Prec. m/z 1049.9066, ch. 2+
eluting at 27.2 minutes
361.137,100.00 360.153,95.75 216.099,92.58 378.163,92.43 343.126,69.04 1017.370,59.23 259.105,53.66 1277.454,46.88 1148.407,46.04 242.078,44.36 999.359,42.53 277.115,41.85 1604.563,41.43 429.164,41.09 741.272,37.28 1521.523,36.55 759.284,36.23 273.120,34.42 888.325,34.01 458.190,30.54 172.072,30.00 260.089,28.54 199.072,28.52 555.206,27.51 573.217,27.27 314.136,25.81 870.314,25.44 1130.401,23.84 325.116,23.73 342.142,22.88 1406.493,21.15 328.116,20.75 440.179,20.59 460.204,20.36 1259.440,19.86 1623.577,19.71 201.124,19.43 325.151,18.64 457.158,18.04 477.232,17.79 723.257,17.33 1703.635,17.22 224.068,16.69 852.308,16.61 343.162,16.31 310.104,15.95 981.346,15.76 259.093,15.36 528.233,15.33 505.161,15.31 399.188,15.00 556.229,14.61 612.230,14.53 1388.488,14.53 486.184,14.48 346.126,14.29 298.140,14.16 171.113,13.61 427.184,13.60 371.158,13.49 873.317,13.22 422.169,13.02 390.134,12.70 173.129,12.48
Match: SGPTDDGEEEMEEDTVTNGS
Posterior probability: 0.99
Could also be: nothing close
Chemical formula: C80H123N21O43S
Precursor mass error: +8.7 ppm
Bond coverage: 13 of 19
Protein match: U2 small nuclear ribonucleoprotein A' (SNRPA1, P09661)
Residues: 236-255
Organism: Homo sapiens
Neutral mass: 2097.799 Da
Order taken from the database: S1-T4, G7-E8, N18-S20
Ions assigned:
mz,ion
361.137,y4-NH3
360.153,y4-H2O
216.099,internal TN
378.163,y4
1017.370,b10
259.105,y3-H2O
1277.454,b12
1148.407,b11
999.359,b10-H2O
277.115,y3
1604.563,b15-H2O
429.164,internal PTDD
741.272,b8-H2O
1521.523,b14
759.284,b8
273.120,internal TNG
888.325,b9
458.190,b5
172.072,internal NG
260.089,y3-NH3
555.206,b6-H2O
573.217,b6
314.136,internal PTD
870.314,b9-H2O
1130.401,b11-H2O
1406.493,b13
328.116,internal EDT-H2O
440.179,b5-H2O
460.204,y5-NH3
1259.440,b12-H2O
201.124,internal TV
325.151,b4-H2O
477.232,y5
1703.635,b16-H2O
343.162,b4
259.093,internal EE
505.161,internal MEED
612.230,b7-H2O
1388.488,b13-H2O
486.184,internal PTDDG
346.126,internal EDT
371.158,internal GPTD
390.134,internal EEM
173.129,internal TV-CO

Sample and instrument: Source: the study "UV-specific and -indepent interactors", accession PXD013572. Organism: Homo sapiens. Experimental condition: strain: U2OS Flp-In/T-REx; material: cells, chromatin-enriched fraction; treatment: UV-C irradiation; dose: 20 J/m2; time: 1 h after UV; medium: DMEM with 10% fetal bovine serum. The enzyme used for digestion was trypsin. Tandem mass spectra were obtained on Q Exactive by means of HCD fragmentation.